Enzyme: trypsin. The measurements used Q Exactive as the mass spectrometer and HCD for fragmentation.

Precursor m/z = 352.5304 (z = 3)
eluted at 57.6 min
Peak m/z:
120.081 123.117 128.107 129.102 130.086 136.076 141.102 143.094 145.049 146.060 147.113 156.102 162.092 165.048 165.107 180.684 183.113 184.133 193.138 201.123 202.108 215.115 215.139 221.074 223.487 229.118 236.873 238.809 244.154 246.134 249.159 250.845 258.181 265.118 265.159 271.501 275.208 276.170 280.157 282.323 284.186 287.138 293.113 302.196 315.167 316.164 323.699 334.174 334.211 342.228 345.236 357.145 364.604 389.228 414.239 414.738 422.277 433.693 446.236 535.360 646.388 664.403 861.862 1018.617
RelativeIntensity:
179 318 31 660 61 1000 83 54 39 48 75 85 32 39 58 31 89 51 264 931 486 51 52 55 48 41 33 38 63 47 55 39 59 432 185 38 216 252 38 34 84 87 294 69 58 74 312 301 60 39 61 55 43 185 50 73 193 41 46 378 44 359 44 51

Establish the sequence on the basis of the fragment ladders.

A neutral mass of 1054.569 Da follows from the precursor at m/z 352.5304 with charge 3+.

We read the y series from the C-terminus, starting from water plus a proton (19.018):
y1 147.113: +128.095 = K
y2 275.208: +128.095 = K
y3 422.277: +147.069 = F
y4 535.360: +113.083 = L/I
y5 664.403: +129.043 = E
Step from the final y ion to the whole peptide (MH+): 391.17 = a gap that this step does not resolve

What the steps support is <391.17>ELFKK; they leave the rest open. Leu and Ile weigh the same, so both are written L.

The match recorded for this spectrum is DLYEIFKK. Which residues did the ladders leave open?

391.17 = DLY (calculated 391.174)
The whole peptide comes to 1054.570 Da, against 1054.569 measured.

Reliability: very high, 99%
Peak labels:
136.076	immonium Y
201.123	a2
129.102	y1-18
265.118	YE-28 internal
535.360	y4
664.403	y5
323.699	y5-18^2
293.113	YE internal
276.170	FK internal
275.208	y2
422.277	y3
120.081	immonium F
147.113	y1
130.086	y1-17
258.181	y2-17
414.239	y6^2
446.236	b7-18^2
646.388	y5-18
229.118	b2